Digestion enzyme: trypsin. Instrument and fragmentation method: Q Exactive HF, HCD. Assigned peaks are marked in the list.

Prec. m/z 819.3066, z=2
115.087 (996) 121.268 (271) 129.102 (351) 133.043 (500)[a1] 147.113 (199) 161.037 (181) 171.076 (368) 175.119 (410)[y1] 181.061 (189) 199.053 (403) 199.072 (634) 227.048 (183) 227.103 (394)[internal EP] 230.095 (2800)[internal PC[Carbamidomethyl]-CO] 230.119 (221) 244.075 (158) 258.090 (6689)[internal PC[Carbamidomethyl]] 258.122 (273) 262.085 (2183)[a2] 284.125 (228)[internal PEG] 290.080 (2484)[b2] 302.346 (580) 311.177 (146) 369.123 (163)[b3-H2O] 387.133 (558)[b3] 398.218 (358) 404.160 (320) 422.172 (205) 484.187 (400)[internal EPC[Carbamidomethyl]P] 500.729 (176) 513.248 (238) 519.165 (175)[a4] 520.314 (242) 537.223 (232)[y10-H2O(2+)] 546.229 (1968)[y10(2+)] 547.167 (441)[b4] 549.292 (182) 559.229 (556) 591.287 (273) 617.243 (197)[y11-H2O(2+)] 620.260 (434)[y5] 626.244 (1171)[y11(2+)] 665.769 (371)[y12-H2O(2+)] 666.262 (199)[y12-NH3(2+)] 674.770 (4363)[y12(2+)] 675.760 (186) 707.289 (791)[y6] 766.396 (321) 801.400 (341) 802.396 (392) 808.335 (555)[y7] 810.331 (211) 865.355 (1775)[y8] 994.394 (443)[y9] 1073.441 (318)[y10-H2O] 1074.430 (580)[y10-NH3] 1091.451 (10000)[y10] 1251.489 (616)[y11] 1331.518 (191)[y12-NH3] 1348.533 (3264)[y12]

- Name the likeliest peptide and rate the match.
  C[Carbamidomethyl]EPC[Carbamidomethyl]PEGTSGNNC[Carbamidomethyl]R
Assignment confidence: secure, 99%
Not ruled out: none